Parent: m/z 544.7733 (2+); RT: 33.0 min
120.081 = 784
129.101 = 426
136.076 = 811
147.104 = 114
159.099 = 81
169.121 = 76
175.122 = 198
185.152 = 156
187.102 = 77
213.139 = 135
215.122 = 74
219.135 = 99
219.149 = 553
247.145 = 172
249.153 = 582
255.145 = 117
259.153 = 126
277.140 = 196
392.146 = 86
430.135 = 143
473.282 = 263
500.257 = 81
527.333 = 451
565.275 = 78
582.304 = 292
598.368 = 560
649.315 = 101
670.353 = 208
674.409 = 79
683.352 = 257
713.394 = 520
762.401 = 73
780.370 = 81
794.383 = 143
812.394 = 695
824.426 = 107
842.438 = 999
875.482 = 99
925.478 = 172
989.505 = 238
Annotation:
- 175.122: y1
- 582.304: y4
- 683.352: y5
- 812.394: y6
- 925.478: y7
- 565.275: y4-NH3
- 794.383: y6-H2O
- 120.081: immonium F
- 136.076: immonium Y
Sequence: YLETPYFR
Confidence in the match: 0.99
Mods: none
Termini: one end was not made by the enzyme

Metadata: Protein digestion was performed with trypsin.